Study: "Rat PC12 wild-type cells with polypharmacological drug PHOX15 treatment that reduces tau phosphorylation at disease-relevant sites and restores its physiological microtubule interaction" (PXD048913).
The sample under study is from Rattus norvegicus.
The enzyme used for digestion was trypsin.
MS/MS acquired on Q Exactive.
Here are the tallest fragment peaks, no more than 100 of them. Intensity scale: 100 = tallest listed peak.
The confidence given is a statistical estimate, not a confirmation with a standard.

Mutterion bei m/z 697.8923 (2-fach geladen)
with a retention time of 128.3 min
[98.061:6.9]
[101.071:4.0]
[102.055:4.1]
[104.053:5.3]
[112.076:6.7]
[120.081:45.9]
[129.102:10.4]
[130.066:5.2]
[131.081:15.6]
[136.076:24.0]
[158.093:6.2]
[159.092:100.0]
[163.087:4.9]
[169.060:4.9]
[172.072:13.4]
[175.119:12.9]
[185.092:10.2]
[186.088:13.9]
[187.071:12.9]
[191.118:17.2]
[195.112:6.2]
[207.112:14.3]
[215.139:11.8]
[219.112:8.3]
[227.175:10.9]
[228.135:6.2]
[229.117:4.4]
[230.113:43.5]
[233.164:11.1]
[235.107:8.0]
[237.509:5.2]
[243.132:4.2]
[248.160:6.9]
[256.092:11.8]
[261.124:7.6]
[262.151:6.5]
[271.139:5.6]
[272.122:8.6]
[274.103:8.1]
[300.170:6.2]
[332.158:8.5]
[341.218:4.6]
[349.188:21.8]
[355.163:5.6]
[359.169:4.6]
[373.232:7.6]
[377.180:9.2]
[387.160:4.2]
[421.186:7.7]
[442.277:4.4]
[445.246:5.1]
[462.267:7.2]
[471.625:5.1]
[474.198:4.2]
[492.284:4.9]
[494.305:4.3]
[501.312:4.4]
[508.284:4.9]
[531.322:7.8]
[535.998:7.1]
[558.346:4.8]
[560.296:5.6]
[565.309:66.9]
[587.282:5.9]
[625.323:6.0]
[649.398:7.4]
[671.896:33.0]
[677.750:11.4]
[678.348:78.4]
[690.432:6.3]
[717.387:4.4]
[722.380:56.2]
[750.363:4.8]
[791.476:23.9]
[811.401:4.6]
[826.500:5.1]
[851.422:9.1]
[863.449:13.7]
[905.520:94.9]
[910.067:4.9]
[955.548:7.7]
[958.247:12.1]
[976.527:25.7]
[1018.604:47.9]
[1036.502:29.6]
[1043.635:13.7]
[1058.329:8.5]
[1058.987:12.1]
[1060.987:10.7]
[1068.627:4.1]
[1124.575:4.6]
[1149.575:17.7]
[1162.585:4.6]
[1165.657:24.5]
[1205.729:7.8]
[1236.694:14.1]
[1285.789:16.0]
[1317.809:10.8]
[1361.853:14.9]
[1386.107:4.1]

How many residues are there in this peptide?
Number of residues: 13.

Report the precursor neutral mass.
Computed: 1393.770 Da. Method: (m/z − 1.00728) × 2.

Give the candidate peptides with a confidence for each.
SAAFLNLIGFVSR
Certainty: very strong, 99%

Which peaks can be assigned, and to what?
120.081 -> F immonium, 131.081 -> a2, 158.093 -> y1-NH3, 175.119 -> y1, 230.113 -> b3, 262.151 -> y2, 341.218 -> int(LNL), 349.188 -> a4, 359.169 -> b4-H2O, 377.180 -> b4, 508.284 -> y4, 565.309 -> y5, 587.282 -> b6-NH3, 717.387 -> b7, 791.476 -> y7, 905.520 -> y8, 1018.604 -> y9, 1165.657 -> y10, 1236.694 -> y11
Probably co-isolated: DASVAEAWLLGQEPYLSSR (3+, m/z 698.02): 187.071 -> b2, 274.103 -> b3, 462.267 -> y4, 722.380 -> y6, 851.422 -> y7, 1036.502 -> y9